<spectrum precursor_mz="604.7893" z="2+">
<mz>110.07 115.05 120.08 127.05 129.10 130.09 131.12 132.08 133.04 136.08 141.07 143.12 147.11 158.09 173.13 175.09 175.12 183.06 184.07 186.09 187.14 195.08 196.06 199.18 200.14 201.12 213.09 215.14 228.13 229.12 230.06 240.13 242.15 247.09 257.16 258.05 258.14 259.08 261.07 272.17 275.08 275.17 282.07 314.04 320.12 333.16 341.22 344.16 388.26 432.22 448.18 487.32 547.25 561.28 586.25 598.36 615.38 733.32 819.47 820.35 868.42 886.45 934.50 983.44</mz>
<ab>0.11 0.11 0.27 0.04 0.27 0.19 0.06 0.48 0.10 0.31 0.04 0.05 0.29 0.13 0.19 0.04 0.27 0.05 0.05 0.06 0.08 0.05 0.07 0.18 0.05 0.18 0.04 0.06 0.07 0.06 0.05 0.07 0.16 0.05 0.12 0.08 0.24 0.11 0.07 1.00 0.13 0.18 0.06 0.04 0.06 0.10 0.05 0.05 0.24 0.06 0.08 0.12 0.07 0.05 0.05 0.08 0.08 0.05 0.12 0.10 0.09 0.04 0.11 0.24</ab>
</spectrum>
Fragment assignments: {"147.11": "y1 +K", "275.17": "y2 +Q", "388.26": "y3 +L", "487.32": "y4 +V", "615.38": "y5 +Q", "819.47": "y7 +GF", "934.50": "y8 +D", "275.08": "b2 +NC(cam)", "129.10": "y1-H2O", "130.09": "y1-NH3", "257.16": "y2-H2O", "258.14": "y2-NH3", "598.36": "y5-NH3", "258.05": "b2-NH3", "247.09": "a2", "320.12": "int. DGF", "333.16": "int. GFQ", "341.22": "int. QVL", "432.22": "int. GFQV", "448.18": "int. DGFQ", "120.08": "F immonium", "133.04": "C(cam) immonium"}
ID: NC(cam)DGFQVLQK, 99%
Elemental formula: C51H81N15O17S; Error: -1.2 ppm; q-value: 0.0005; Neutral mass: 1207.564 Da

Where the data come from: Species in the dataset: Spodoptera frugiperda and Trichoplusia ni. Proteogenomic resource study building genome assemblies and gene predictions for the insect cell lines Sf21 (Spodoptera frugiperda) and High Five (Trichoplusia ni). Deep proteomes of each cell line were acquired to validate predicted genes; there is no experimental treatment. Experimental condition: strain: Sf21; material: cells; extract: tryptic peptides, high pH reversed-phase prefractionated; method: MaxQuant Andromeda peak list, HCD FTMS. Protease for the digest: trypsin. Where isotope peaks gave a fragment's charge, it was converted to its singly charged m/z.